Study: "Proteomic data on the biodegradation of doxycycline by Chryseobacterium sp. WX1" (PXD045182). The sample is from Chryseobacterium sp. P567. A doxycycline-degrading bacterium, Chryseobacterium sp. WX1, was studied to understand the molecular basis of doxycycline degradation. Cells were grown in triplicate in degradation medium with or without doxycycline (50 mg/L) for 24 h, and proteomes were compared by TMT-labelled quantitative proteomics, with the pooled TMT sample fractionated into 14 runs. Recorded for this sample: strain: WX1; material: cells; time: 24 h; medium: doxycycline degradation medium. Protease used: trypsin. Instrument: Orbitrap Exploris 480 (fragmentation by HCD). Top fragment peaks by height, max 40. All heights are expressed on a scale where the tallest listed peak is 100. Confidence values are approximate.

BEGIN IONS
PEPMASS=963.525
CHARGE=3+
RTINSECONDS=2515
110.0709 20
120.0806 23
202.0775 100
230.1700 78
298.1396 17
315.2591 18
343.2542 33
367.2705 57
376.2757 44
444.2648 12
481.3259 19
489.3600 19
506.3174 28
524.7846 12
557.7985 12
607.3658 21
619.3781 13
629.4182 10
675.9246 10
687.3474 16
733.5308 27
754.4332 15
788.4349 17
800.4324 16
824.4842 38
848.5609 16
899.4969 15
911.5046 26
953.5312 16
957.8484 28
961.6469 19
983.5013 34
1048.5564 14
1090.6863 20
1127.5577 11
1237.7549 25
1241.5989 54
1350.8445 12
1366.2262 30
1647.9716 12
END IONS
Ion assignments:
ion	m/z
y1	376.2757
y2	733.5308
y2^2	367.2705
y3	848.5609
y4	961.6469
y4^2	481.3259
y5	1090.6863
y6	1237.7549
y6^2	619.3781
y7	1350.8445
y7^2	675.9246
y10	1647.9716
y10^2	824.4842
y13^2	953.5312
b1	343.2542
b2	506.3174
b3	607.3658
b4	754.4332
b6	983.5013
b8	1127.5577
b9	1241.5989
a1	315.2591
prec-NH3^3	957.8484
PAE internal	298.1396
imm(F)	120.0806
cleaved tag	230.1700
Proposed peptide: [TMT6plex]-LYTFNDSGNPAELFELDK[TMT6plex]K[TMT6plex]
Reliability: 99%
Molecular formula: C124[13C]12H209N26[15N]3O39
Theoretical neutral mass: 2887.5576 Da
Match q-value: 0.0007
Order taken from the database: N5-D6, S7-G8, P10-E12